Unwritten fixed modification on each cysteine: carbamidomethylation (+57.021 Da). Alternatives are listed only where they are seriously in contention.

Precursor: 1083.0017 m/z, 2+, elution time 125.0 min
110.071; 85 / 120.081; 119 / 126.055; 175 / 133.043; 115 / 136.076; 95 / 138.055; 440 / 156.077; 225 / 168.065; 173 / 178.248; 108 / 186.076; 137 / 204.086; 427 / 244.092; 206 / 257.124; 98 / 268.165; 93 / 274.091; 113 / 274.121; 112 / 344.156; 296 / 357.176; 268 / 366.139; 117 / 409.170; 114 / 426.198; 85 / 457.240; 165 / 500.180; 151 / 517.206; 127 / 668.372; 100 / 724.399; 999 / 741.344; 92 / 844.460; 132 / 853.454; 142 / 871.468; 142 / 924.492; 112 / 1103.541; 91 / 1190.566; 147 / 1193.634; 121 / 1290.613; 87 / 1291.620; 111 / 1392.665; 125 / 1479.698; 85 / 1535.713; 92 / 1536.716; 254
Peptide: QDLCLGSTTSCAFPGLISTH (prob. 0.99)
Modified residues: only the fixed ones; Formula: C91H145N25O32S2; Intensity explained: 54%; Source protein: HHIP-like protein 2 (HHIPL2, Q6UWX4); Organism: Homo sapiens; Neutral mass: 2163.989 Da
Ion assignments: 724.399 -> y7; 344.156 -> y3; 357.176 -> b3; 156.077 -> y1; 244.092 -> b2; 457.240 -> y4; 500.180 -> b4-NH3; 871.468 -> y8; 853.454 -> y8-H2O; 517.206 -> b4; 120.081 -> imm(F); 133.043 -> imm(C(cam)); 924.492 -> y9-H2O; 274.121 -> int LC; 1291.620 -> y12 M+1; 257.124 -> y2; 268.165 -> int PGL; 1535.713 -> y15; 1290.613 -> y12; 110.071 -> imm(H)

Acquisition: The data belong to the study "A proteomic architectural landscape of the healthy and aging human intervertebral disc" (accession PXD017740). The specimen is from Homo sapiens. Sample conditions: material: intervertebral disc; extract: 4M guanidine hydrochloride extract, tryptic peptides; fraction: high pH reversed-phase fraction 2. Enzymatic digestion was performed using trypsin. Instrument: Orbitrap Fusion Lumos; fragmentation: HCD.